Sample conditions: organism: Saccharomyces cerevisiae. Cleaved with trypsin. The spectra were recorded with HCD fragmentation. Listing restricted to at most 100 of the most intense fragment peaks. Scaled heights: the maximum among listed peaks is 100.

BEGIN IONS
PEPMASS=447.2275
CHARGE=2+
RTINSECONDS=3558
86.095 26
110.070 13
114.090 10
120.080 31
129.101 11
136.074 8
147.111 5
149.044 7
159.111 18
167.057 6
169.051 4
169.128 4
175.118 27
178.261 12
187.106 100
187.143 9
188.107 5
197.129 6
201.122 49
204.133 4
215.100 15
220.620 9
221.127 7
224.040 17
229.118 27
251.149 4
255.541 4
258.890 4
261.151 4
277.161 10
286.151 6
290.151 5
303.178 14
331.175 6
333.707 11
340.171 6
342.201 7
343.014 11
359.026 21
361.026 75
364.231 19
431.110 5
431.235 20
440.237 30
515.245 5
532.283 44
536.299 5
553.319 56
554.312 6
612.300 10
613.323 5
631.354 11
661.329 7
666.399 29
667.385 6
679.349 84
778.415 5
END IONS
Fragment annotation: y1 175.118 | y2 303.178 | y3 431.235 | y4 532.283 | y5 679.349 | y6 778.415 | b2 215.100 | y2-NH3 286.151 | y5-H2O 661.329 | y5-H2O²⁺ 331.175 | a2 187.106 | F immonium 120.080 | a2 iso1 188.107
Peptide: DVFTQQR - 99%
Modifications: none
Theoretical neutral mass: 892.4403 Da
Bonds covered: 6 of 6
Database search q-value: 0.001
Observed mass: 892.440 Da